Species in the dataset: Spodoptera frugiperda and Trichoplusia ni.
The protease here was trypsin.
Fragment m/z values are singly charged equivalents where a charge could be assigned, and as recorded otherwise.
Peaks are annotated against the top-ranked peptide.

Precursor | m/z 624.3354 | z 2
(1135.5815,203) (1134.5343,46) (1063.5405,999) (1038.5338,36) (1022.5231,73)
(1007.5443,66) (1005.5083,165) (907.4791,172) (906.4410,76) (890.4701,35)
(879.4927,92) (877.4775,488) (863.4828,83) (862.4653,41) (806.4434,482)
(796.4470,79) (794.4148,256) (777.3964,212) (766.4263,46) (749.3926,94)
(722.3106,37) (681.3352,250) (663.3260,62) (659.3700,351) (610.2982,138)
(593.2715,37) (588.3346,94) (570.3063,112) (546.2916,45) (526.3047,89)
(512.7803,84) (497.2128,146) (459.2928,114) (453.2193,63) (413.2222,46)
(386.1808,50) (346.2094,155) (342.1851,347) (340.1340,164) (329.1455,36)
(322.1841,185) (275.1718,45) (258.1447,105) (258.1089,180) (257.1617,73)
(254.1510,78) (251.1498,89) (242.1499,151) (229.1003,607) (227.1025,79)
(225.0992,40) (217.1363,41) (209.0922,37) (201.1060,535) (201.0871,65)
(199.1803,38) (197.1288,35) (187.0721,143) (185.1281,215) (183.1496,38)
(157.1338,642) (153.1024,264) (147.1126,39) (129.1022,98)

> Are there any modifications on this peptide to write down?
None.

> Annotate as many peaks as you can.
147.1126 y1, 275.1718 y2, 346.2094 y3, 459.2928 y4, 588.3346 y5, 659.3700 y6, 806.4434 y7, 877.4775 y8, 1063.5405 y10, 185.1281 b2, 242.1499 b3, 129.1022 y1-H2O, 257.1617 y2-H2O, 258.1447 y2-NH3, 157.1338 a2, 258.1089 GEA internal

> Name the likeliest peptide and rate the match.
  ALGEAFAELAQK [0.99]

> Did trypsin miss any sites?
No site was missed.

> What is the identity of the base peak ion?
At m/z 1063.5405: y10, corresponding to the last 10 residues (GEAFAELAQK), charge 1+.

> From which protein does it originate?
Arfaptin-2 (LOC113499609, A0A7E5W6S2, Trichoplusia ni), residues 141 to 152.

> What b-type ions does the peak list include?
b2 and b3.